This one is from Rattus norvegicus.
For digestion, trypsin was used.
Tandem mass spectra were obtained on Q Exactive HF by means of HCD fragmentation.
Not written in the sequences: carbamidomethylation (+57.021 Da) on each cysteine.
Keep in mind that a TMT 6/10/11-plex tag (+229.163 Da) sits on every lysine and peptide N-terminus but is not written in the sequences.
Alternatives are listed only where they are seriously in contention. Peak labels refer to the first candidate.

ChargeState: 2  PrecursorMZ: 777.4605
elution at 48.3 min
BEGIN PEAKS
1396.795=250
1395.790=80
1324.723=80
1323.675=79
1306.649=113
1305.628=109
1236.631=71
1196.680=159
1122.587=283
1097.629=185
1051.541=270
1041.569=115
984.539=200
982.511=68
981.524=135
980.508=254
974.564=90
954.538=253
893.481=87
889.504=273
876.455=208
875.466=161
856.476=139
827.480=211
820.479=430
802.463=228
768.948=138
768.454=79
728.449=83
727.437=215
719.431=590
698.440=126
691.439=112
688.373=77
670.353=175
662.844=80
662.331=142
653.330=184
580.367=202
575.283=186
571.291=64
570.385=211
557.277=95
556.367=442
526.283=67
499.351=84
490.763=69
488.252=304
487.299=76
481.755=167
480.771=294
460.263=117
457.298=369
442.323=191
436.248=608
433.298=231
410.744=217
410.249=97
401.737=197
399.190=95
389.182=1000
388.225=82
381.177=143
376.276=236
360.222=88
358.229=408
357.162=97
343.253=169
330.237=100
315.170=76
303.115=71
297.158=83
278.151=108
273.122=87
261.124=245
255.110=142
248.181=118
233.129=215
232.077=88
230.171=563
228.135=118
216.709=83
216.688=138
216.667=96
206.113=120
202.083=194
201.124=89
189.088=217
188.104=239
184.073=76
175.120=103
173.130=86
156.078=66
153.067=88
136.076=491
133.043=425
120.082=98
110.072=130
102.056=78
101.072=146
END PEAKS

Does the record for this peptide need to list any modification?
No, nothing to report.

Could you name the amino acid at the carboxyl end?
Lysine (K)

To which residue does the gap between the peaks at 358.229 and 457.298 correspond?
The two peaks differ by 99.069; this matches valine (V), residue mass 99.068.

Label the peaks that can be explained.
376.276 is y1, 433.298 is y2, 580.367 is y3, 727.437 is y4, 856.476 is y5, 984.539 is y6, 1097.629 is y7, 1196.680 is y8, 358.229 is b1, 457.298 is b2, 570.385 is b3, 698.440 is b4, 827.480 is b5, 974.564 is b6, 330.237 is a1, 768.454 is p-H2O++, 768.948 is p-NH3++, 101.072 is imm(Q), 102.056 is imm(E), 120.082 is imm(F), 230.171 is intact tag

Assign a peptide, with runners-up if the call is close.
QVIQEFFGK [99%]